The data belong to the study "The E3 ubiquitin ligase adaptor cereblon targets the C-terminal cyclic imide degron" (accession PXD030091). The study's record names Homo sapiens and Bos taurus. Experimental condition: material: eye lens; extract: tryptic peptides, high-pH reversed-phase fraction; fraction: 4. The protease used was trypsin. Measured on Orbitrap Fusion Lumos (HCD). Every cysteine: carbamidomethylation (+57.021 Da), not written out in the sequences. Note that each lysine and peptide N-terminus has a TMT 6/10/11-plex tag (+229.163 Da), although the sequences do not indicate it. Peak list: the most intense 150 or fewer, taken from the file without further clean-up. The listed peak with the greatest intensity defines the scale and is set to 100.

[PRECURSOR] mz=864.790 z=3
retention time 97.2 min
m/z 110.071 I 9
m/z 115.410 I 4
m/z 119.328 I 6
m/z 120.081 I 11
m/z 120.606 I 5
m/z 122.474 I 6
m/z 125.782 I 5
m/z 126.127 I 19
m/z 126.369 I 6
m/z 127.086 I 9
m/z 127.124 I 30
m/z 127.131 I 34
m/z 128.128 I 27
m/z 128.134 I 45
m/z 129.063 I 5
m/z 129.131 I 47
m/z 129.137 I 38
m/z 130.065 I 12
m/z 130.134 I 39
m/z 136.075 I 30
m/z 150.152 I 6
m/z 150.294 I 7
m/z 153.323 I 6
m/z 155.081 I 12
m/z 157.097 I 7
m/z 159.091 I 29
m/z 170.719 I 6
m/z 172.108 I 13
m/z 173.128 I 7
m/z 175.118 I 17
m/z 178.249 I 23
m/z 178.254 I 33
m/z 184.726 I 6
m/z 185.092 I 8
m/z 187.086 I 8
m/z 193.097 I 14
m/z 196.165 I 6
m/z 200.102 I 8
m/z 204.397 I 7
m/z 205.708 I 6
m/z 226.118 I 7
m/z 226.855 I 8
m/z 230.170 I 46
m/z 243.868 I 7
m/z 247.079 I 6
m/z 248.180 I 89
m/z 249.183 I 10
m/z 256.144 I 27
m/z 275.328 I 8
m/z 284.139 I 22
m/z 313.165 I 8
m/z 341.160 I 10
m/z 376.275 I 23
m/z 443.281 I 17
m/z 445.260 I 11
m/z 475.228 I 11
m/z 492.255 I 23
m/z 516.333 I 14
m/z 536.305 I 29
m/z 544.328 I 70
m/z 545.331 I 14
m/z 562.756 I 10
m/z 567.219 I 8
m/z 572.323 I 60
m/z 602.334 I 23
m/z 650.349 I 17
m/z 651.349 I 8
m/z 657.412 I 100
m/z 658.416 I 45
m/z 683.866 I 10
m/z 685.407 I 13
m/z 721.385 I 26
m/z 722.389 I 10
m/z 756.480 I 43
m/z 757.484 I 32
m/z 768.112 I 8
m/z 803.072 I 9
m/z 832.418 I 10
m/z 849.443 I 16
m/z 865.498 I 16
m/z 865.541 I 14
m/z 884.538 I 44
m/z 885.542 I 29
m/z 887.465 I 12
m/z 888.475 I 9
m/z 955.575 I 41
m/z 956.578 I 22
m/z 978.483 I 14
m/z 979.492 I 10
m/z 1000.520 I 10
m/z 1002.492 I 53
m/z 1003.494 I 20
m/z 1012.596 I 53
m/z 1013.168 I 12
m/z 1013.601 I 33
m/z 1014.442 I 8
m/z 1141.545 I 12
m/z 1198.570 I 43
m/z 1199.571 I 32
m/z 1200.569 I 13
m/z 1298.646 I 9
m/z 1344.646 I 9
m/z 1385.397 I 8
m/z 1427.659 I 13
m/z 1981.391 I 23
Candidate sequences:
- AGSVLVQAGPWVGYEQANCK, high
PTMs: only the fixed ones
Calculated monoisotopic mass: 2591.3572 Da
Annotation: tag reporter (126.127); GP-CO internal (127.086); tag reporter (127.124); tag reporter (127.131); tag reporter (128.128); tag reporter (128.134); AG internal (129.063); tag reporter (129.131); tag reporter (129.137); tag reporter (130.134); imm Y (136.075); GP internal (155.081); VG internal (157.097); imm W (159.091); QA-CO internal (172.108); QA internal (200.102); AGP internal (226.118); tag ion (230.170); PW-CO internal (256.144); PW internal (284.139); GPW internal (341.160); y1 (376.275); b3 (445.260); a4 (516.333); y2 (536.305); b4 (544.328); b4 iso1 (545.331); y3 (650.349); y3 iso1 (651.349); b5 (657.412); b5 iso1 (658.416); y4 (721.385); y4 iso1 (722.389); b6 (756.480); b6 iso1 (757.484); y5-NH3 (832.418); y5 (849.443); b7 (884.538); b7 iso1 (885.542); b8 (955.575); b8 iso1 (956.578); y6 (978.483); y6 iso1 (979.492); b9 (1012.596); b9 iso1 (1013.601); y7 (1141.545); y8 (1198.570); y8 iso1 (1199.571); y8 iso2 (1200.569)